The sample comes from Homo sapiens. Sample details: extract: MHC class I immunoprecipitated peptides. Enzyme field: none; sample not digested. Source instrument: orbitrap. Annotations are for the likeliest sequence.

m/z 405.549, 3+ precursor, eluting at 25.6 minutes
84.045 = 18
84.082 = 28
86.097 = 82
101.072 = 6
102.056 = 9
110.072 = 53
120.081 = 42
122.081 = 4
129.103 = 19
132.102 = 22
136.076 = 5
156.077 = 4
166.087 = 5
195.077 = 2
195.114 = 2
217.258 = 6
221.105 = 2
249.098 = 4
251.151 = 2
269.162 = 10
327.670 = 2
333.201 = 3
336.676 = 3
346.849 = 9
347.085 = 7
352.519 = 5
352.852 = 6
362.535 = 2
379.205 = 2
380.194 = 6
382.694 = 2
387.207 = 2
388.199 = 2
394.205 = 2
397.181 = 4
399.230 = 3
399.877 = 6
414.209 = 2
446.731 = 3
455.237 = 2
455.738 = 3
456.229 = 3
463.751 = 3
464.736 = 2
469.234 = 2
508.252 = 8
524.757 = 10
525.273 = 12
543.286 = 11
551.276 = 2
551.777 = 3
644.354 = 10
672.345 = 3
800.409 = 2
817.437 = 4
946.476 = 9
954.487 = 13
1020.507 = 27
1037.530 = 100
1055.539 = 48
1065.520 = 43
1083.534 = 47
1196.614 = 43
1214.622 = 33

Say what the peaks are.
mz,ion
132.10,y1
269.16,y2
525.27,y4
672.35,y5
336.68,y5++
362.54,y8+++
543.29,b4
946.48,b7
1083.53,b8
251.15,y2-H2O
380.19,y3-NH3
508.25,y4-NH3
397.18,b3-H2O
800.41,b6-H2O
464.74,b7-H2O++
1065.52,b8-H2O
102.06,a1
1055.54,a8
399.88,prec-NH3+++
1214.62,prec
84.05,imm(E-H2O)
84.08,imm(K-NH3)
86.10,imm(L/I)
101.07,imm(Q)
110.07,imm(H)
120.08,imm(F)

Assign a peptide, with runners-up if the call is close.
EERKFQQHI
Probability: 99%